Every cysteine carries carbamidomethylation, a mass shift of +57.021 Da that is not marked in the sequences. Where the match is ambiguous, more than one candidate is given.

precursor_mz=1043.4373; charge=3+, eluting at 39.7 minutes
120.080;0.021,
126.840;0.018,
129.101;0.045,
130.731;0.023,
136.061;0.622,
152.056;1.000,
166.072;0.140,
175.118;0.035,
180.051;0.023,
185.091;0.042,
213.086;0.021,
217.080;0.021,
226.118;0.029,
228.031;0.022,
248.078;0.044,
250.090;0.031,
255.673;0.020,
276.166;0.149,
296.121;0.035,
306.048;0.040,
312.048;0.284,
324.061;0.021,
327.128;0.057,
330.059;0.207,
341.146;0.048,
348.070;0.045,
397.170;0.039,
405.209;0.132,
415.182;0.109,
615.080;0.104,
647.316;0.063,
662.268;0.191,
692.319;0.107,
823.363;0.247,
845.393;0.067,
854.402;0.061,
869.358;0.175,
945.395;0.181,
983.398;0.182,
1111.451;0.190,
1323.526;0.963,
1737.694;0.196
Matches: {"S(ph)QEM(ox)VHLVNKEPSETPDQCMTADETR": "90%"}
Modifications: phosphorylation on S1 and oxidation on M4
Molecular formula: C122H199N36O52PS3
Calculated mass: 3127.2934 Da
Explained intensity: 49%
Bonds covered: 9 of 25
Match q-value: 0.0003
From protein: CD44 antigen (Cd44, P15379)
Location: 742-767
Protein's organism: Mus musculus
Neutral mass: 3127.290 Da
Assigned peaks: y11+ 1323.526 | y7+ 823.363 | y15+ 1737.694 | y11++ 662.268 | y9+ 1111.451 | y8+ 983.398 | y15++ 869.358 | y2+ 276.166 | y3+ 405.209 | internal-PSET 415.182 | y6+ 692.319 | b11-H3PO4++ 647.316 | b15-H3PO4++ 854.402 | b3-H3PO4+ 327.128 | internal-PDQ 341.146 | internal-PS 185.091 | y1+ 175.118 | internal-PD 213.086 | internal-SE 217.080

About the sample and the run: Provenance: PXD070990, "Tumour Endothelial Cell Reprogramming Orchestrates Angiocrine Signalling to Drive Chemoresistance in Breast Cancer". The sample was obtained from Mus musculus. Recorded for this sample: strain: MMTV-PyMT tumour-derived cancer cells; material: cultured tumour epithelial cells; time: 2 days; extract: phosphopeptides (TiO2 enrichment). The enzyme used for digestion was trypsin. Source instrument: Q Exactive.